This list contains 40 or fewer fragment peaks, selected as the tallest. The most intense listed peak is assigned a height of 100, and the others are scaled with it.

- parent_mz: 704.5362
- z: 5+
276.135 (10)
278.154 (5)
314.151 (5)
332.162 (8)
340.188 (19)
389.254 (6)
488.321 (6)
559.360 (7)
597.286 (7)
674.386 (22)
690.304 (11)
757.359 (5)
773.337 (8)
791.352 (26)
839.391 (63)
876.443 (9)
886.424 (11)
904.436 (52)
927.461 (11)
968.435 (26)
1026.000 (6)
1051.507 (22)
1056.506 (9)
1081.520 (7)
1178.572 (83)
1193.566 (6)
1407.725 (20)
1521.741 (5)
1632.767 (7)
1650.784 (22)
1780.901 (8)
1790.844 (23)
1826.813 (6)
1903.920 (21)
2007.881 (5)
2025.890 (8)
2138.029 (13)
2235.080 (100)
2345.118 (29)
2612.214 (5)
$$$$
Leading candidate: FRC(cam)PETLFQPSFIGM(cam)ESAGIHETAYNSIMK [30%]
Marked peaks:
y2	278.154
PSF-H2O internal	314.151
PSF internal	332.162
y10^2	597.286
b5	690.304
b6-H2O	773.337
b6	791.352
a7	876.443
b7-H2O	886.424
b7	904.436
y8	927.461
b8	1051.507
y9	1056.506
y10	1193.566
y14	1521.741
y15-H2O	1632.767
y15	1650.784

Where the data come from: Taxonomy: Danio rerio. Enzymatic digestion was performed using trypsin. The measurements were made on Q Exactive HF. Fragment m/z values are singly charged equivalents where a charge could be assigned, and as recorded otherwise.